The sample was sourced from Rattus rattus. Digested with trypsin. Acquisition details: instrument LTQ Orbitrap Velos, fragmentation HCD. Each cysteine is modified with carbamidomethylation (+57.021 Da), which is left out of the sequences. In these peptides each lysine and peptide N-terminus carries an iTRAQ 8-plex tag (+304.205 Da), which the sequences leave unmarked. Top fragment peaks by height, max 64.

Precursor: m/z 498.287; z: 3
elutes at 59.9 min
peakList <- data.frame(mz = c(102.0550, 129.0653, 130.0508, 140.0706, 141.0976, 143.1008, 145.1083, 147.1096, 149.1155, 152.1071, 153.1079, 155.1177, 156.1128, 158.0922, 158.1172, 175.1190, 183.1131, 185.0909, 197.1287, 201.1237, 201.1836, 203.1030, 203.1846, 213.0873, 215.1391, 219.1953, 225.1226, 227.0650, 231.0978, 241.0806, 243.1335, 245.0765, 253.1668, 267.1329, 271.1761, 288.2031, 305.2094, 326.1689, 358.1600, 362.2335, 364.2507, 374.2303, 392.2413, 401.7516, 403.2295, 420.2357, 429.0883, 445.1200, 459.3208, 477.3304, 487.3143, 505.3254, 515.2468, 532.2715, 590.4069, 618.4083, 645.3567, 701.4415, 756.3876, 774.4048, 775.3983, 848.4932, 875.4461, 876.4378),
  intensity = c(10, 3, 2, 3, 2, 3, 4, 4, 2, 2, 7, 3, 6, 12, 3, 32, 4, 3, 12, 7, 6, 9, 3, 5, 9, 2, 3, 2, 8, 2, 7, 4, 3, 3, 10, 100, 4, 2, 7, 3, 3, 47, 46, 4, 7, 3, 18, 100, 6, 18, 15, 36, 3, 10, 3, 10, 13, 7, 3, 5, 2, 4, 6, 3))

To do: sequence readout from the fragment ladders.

The precursor appears at m/z 498.287 with charge 3+; its neutral mass is 1491.839 Da.

Beginning at water plus a proton (19.018), read the y ions from the C-terminus:
y1 175.1190: +156.1012 = R
y2 288.2031: +113.0841 = L/I
y3 403.2295: +115.0264 = D
y4 532.2715: +129.0420 = E
y5 645.3567: +113.0852 = L/I
y6 774.4048: +129.0481 = E
y7 875.4461: +101.0413 = T
From the last y ion up to MH+: 617.40 = a gap that this step does not resolve

Starting from a proton (1.007), the b series reads from the N-terminus:
b1 392.2413: +391.2340 = S with the terminal +304.21
b2 505.3254: +113.0841 = L/I
b3 618.4083: +113.0829 = L/I
b5 848.4932: +230.0849 = possibly E + T (order not shown)

The match is SLLTEIEDLR (calculated mass 1491.845 Da). These steps cannot tell L from I.

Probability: 0.99
Peak labels: 288.2031 y2, 392.2413 b1, 505.3254 b2, 175.1190 y1, 477.3304 a2, 487.3143 b2-18, 645.3567 y5, 197.1287 LT-18 internal, 158.0922 y1-17, 618.4083 b3, 271.1761 y2-17, 102.0550 imm E, 532.2715 y4, 215.1391 LT internal, 203.1030 TE-28 internal, 231.0978 TE internal, 403.2295 y3, 358.1600 IED internal, 243.1335 EI internal, 701.4415 b4-18, 875.4461 y7, 774.4048 y6, 213.0873 TE-18 internal, 305.2094 whole tag, 245.0765 ED internal, 848.4932 b5, 756.3876 y6-18, 515.2468 y4-17, 225.1226 EI-18 internal, 364.2507 a1, 876.4378 y7 iso1, 775.3983 y6 iso1, 227.0650 ED-18 internal